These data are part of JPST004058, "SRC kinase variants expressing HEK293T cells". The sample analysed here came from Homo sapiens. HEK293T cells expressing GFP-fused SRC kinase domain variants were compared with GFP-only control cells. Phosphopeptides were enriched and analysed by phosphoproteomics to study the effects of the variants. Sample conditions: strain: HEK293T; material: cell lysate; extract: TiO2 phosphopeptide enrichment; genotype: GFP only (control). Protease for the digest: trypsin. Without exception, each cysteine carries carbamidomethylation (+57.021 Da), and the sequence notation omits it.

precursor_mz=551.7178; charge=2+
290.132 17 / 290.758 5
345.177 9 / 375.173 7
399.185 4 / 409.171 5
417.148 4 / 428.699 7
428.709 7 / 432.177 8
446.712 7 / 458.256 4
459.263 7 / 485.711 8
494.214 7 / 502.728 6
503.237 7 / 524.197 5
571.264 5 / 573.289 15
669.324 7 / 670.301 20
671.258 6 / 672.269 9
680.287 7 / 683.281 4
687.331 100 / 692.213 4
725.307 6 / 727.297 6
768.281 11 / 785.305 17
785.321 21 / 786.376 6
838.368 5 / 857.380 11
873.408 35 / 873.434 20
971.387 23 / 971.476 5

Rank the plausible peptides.
MWNDLS(ph)EK
Certainty: 99%
Also possible: -

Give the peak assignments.
290.132 a2, 345.177 y3-H3PO4, 432.177 b3, 458.256 y4-H3PO4, 502.728 p-H3PO4²⁺, 573.289 y5-H3PO4, 671.258 y5, 687.331 y6-H3PO4, 768.281 y6-NH3, 785.305 y6, 873.408 y7-H3PO4, 971.387 y7

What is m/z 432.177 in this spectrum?
m/z 432.177 corresponds to b3, i.e. the first 3 residues (MWN), charge 1+.

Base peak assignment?
m/z: 687.331 | Ion: y6-H3PO4 | Description: the last 6 residues (NDLSEK), charge 1+ after loss of phosphoric acid